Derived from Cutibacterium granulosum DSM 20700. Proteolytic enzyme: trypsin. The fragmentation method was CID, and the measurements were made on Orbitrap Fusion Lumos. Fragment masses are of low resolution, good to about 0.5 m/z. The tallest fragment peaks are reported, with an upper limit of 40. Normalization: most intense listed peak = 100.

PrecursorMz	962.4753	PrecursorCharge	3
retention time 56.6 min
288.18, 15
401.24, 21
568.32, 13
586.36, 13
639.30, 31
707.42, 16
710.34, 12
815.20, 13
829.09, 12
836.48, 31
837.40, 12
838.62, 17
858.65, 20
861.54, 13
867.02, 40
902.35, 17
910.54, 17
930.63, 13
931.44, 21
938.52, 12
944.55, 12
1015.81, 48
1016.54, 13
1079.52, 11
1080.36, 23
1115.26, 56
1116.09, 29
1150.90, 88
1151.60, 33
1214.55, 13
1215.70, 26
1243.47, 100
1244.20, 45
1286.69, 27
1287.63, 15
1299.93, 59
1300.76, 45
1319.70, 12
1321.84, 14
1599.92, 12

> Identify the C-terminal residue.
R (arginine).

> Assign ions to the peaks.
| m/z | ion |
|---|---|
| 707.42 | y6+ |
| 836.48 | y7+ |
| 1286.69 | y11+ |
| 815.20 | y13++ |
| 858.65 | y14++ |
| 902.35 | y15++ |
| 930.63 | y16++ |
| 1015.81 | y18++ |
| 1079.52 | y19++ |
| 1115.26 | y20++ |
| 1150.90 | y21++ |
| 1214.55 | y22++ |
| 1243.47 | y23++ |
| 829.09 | y23+++ |
| 1299.93 | y24++ |
| 867.02 | y24+++ |
| 288.18 | b2+ |
| 401.24 | b3+ |
| 586.36 | b5+ |
| 1599.92 | b15+ |
| 568.32 | b5-H2O+ |
| 639.30 | b6-H2O+ |
| 710.34 | b7-H2O+ |
| 938.52 | b9-NH3+ |
| 1016.54 | b19-H2O++ |
| 837.40 | y7+ iso1 |
| 1287.63 | y11+ iso1 |

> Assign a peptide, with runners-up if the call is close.
TWLGQAAQVAGSSWRPHTDELGYQAR (99%)